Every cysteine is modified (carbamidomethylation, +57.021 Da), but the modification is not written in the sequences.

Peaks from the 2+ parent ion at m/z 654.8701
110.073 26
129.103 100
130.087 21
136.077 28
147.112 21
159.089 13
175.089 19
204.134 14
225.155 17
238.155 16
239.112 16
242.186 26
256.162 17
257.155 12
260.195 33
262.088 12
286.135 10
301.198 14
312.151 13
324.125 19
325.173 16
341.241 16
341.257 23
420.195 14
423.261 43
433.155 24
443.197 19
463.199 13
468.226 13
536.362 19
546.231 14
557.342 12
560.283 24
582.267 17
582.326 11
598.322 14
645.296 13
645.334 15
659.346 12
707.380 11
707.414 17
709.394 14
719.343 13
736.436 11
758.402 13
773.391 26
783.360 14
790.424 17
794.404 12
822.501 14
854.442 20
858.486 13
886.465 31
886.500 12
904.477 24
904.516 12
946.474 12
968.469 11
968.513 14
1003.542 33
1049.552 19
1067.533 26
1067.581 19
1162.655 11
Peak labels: y1 +K (147.11); y2 +L (260.20); y3 +Y (423.26); y6 +GNI (707.41); y7 +M(+15.99) (854.44); y8 +N (968.47); y9 +V (1067.53); y10^2 +K (598.32); b2 +LK (242.19); b3 +V (341.26); b6 +NM(+15.99)G (659.35); b7 +N (773.39); b8 +I (886.47); b9 +Y (1049.55); y1-H2O (129.10); y1-NH3 (130.09); b2-NH3 (225.16); b7-CH4SO (709.39); a8 (858.49); immonium Y (136.08)
Match: LKVNM(+15.99)GNIYLK [very high]
Mods: oxidation on M5
Chemical formula: C59H101N15O16S
Precursor mass error: -1.1 ppm
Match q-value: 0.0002
Protein: Intraflagellar transport protein 88 homolog (Ift88, Q61371)
Residues: 234-244
Measured neutral mass: 1307.726 Da
Order not shown by the fragments: none

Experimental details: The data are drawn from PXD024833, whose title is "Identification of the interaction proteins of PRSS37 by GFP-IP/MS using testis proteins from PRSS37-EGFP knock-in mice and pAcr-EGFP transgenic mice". The sample is from Mus musculus. Sample conditions: material: testis; genotype: PRSS37-EGFP knock-in heterozygous; extract: anti-GFP immunoprecipitation. Digested with trypsin. The instrument in this experiment was TripleTOF 5600.